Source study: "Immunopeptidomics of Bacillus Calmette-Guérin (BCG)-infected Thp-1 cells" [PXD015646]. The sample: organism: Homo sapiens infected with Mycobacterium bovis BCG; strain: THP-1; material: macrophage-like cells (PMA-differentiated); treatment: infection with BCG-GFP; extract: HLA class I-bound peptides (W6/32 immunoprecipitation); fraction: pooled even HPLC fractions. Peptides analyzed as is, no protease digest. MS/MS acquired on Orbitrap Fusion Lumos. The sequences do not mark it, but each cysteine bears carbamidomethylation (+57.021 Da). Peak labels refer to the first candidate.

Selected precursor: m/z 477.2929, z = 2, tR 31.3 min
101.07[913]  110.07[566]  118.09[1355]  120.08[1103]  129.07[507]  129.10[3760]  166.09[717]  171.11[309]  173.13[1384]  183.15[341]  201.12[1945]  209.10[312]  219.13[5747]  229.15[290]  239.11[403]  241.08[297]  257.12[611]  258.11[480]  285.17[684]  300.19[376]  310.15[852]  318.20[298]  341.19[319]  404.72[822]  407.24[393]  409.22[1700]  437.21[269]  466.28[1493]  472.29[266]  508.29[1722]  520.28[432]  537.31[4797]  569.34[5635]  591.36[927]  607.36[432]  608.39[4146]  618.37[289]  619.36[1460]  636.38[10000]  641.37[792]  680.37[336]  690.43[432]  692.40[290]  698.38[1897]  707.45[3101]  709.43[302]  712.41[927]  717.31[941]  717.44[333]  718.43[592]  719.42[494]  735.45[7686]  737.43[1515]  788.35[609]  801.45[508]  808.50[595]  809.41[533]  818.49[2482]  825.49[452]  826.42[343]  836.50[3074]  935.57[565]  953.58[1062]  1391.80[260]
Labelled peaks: imm. H at 110.07 | y(1)+ at 118.09 | int. AV at 171.11 | y(2)-H2O+ at 201.12 | int. HA at 209.10 | y(2)+ at 219.13 | int. TH at 239.11 | y(3)-H2O+ at 300.19 | int. THA at 310.15 | y(3)+ at 318.20 | int. HAVV at 407.24 | int. VTHA at 409.22 | b(4)+ at 466.28 | b(5)-NH3+ at 520.28 | b(5)+ at 537.31 | y(6)-H2O+ at 607.36 | a(6)+ at 608.39 | b(6)-H2O+ at 618.37 | b(6)-NH3+ at 619.36 | b(6)+ at 636.38 | a(7)+ at 707.45 | b(7)-H2O+ at 717.44 | b(7)-NH3+ at 718.43 | b(7)+ at 735.45 | a(8)+ at 808.50 | b(8)-H2O+ at 818.49 | y(8)+ at 825.49 | b(8)+ at 836.50
Putative peptide: KVTHAVVTV
Confidence: near certain
Lower-ranked matches: n/a
PTMs: none
Chemical formula: C43H76N12O12
Monoisotopic mass: 952.5706 Da
Error: +0.7 ppm
Explained intensity: 63%
Cleavages seen: 6 of 8
Neutral mass: 952.571 Da
Order not fixed by the main ion series: V2-H4